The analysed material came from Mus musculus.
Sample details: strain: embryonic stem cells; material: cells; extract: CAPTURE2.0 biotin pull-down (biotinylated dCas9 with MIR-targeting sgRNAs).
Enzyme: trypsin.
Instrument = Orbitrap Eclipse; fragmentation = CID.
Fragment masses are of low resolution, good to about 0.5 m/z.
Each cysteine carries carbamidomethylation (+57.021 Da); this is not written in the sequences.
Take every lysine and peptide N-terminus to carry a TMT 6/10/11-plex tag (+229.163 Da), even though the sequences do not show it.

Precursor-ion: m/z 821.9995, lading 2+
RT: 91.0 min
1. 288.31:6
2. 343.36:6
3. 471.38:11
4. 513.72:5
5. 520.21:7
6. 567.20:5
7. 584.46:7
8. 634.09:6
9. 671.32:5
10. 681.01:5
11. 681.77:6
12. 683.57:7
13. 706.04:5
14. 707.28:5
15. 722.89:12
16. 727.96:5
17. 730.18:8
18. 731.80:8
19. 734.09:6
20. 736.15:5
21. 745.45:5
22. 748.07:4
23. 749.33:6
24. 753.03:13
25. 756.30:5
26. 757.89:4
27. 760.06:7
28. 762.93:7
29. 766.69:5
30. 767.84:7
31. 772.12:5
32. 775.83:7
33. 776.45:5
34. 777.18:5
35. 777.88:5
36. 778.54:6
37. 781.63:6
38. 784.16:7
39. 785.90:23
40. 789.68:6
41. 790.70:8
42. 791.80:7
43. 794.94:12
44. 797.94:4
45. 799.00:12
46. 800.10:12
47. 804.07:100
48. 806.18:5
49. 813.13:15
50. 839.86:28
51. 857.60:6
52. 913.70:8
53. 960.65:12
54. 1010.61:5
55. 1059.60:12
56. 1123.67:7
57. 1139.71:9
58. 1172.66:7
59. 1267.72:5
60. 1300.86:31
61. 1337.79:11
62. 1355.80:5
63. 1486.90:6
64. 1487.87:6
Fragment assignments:
288.31  y2
343.36  b1
471.38  b2
584.46  b3
683.57  b4
766.69  b5-18
813.13  prec-18^2+
913.70  b6
960.65  y8
1059.60  y9
1139.71  b8
1172.66  y10
1300.86  y11
1337.79  b10-18
1355.80  b10
Leading candidate: IQIVTEIISEIR, 99%
Modifications: only the fixed ones; Chemical formula: C71[13C]4H132N17[15N]O22; Theoretical neutral mass: 1641.9868 Da; Mass error: -1.4 ppm; Bonds covered: 7 of 11; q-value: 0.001; Protein match: Non-SMC condensin I complex, subunit G (Ncapg, E9PWG6); Position in protein: 459-470; Organism: Mus musculus; Observed mass: 1641.984 Da; Stretches of unproven order: T5-E6, S9-E10, I11-R12